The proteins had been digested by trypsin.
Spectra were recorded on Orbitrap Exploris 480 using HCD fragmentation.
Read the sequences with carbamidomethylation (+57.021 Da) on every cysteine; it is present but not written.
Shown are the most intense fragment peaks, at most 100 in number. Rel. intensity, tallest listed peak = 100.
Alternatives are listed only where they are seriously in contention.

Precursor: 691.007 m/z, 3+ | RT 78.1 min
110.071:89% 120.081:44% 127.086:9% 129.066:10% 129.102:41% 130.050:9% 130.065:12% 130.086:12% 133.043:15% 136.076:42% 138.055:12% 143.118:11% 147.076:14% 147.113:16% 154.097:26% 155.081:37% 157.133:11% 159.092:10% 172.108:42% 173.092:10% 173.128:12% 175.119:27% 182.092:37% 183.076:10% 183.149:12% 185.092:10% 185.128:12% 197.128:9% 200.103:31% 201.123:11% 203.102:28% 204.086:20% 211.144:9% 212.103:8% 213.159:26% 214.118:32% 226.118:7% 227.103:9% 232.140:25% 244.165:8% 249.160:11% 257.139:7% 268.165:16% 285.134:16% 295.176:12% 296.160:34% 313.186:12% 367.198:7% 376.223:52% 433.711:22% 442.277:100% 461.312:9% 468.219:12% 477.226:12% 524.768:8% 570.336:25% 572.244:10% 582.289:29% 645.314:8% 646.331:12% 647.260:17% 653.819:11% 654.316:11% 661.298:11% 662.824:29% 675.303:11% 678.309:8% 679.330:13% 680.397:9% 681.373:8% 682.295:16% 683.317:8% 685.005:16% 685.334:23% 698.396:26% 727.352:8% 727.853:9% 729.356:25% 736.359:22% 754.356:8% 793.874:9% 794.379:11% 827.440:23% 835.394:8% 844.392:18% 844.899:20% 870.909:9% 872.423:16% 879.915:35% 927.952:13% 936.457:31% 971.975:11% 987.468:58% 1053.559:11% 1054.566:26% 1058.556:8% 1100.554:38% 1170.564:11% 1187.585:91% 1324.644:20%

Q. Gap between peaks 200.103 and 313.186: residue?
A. The residue matching the gap of 113.083 is leucine or isoleucine (L/I), residue mass 113.084.

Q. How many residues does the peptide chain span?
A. 18 residues long.

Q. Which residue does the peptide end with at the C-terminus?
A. It is arginine (R).

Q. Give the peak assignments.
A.
| m/z | ion |
|---|---|
| 175.119 | y_1 +R |
| 232.140 | y_2 +G |
| 442.277 | y_4 +PI |
| 570.336 | y_5 +Q |
| 698.396 | y_6 +Q |
| 827.440 | y_7 +E |
| 987.468 | y_8 +C |
| 1100.554 | y_9 +L |
| 1187.585 | y_10 +S |
| 1324.644 | y_11 +H |
| 662.824 | y_11^2 |
| 736.359 | y_12^2 +F |
| 793.874 | y_13^2 +D |
| 844.392 | y_14^2 +T |
| 879.915 | y_15^2 +A |
| 936.457 | y_16^2 +L |
| 971.975 | y_17^2 +A |
| 200.103 | b_2 +QA |
| 313.186 | b_3 +L |
| 681.373 | y_6-NH3 |
| 1170.564 | y_10-NH3 |
| 653.819 | y_11-H2O^2 |
| 654.316 | y_11-NH3^2 |
| 727.352 | y_12-H2O^2 |
| 727.853 | y_12-NH3^2 |
| 835.394 | y_14-H2O^2 |
| 870.909 | y_15-H2O^2 |
| 927.952 | y_16-NH3^2 |
| 182.092 | b_2-H2O |
| 183.076 | b_2-NH3 |
| 295.176 | b_3-H2O |
| 296.160 | b_3-NH3 |
| 367.198 | b_4-NH3 |
| 582.289 | b_6-H2O |
| 729.356 | b_7-H2O |
| 433.711 | b_8-H2O^2 |
| 477.226 | b_9-H2O^2 |
| 678.309 | b_12-H2O^2 |
| 172.108 | a_2 |
| 685.005 | prec-H2O^3 |
| 685.334 | prec-NH3^3 |
| 155.081 | internal-AT-H2O |
| 157.133 | internal-AL-CO |
| 173.092 | internal-AT |
| 173.128 | internal-SL-CO |
| 183.149 | internal-PI-CO |
| 185.128 | internal-AL |
| 201.123 | internal-SL |
| 211.144 | internal-PI |
| 226.118 | internal-QP |
| 257.139 | internal-FH-CO |
| 268.165 | internal-PIG |
| 285.134 | internal-FH |
| 110.071 | imm. H |
| 120.081 | imm. F |
| 133.043 | imm. C(cam) |
| 794.379 | y_13^2 13C |
| 844.899 | y_14^2 13C |

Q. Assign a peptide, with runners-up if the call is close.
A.
1. QALATDFHSLCEQQPIGR 99%

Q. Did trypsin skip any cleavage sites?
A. Zero.

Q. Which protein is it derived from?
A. Rhodopsin kinase GRK7 (GRK7, Q8WMV0), residues 50 to 67.

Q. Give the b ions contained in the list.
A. b2 and b3.